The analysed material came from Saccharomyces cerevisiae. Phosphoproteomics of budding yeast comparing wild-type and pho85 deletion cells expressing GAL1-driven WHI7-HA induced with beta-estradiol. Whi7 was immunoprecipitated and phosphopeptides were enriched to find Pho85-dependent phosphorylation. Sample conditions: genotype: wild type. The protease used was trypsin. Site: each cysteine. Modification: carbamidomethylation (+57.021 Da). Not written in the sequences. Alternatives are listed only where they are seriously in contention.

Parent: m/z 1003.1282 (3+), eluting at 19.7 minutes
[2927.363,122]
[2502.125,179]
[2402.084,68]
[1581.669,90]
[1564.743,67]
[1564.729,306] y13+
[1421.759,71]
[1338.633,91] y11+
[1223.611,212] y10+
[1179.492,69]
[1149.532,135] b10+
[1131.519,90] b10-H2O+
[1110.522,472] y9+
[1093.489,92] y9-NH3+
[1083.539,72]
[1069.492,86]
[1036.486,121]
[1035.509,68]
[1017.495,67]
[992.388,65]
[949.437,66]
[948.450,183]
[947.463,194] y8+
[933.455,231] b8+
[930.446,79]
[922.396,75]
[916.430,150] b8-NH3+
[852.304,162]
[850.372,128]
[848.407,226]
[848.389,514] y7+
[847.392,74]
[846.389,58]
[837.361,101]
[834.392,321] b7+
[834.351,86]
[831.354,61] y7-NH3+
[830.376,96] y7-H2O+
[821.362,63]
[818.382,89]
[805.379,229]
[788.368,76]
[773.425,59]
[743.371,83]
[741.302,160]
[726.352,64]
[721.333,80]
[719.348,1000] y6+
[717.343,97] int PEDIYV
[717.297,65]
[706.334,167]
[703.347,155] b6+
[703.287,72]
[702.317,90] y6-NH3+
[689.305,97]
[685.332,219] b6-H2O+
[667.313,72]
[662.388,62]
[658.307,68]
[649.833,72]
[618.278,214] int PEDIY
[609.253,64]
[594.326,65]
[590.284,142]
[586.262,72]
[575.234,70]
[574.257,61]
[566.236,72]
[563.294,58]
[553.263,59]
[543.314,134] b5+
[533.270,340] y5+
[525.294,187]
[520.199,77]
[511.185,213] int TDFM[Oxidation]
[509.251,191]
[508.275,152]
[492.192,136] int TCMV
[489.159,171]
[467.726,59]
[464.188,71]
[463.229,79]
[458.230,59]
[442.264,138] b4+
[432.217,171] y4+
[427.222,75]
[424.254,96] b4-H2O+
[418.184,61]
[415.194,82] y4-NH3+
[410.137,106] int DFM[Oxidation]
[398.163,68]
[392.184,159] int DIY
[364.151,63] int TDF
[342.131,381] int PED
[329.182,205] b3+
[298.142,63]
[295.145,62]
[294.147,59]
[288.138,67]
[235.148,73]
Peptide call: QVTLTCMVTDFM[Oxidation]PEDIYVEWTNNGK - 99%
Theoretical neutral mass: 3006.3449 Da
Error: +5.9 ppm
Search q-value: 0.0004
Stretches of unproven order: Q1-T3, T9-D10, F11-M12, P13-E14, N22-K25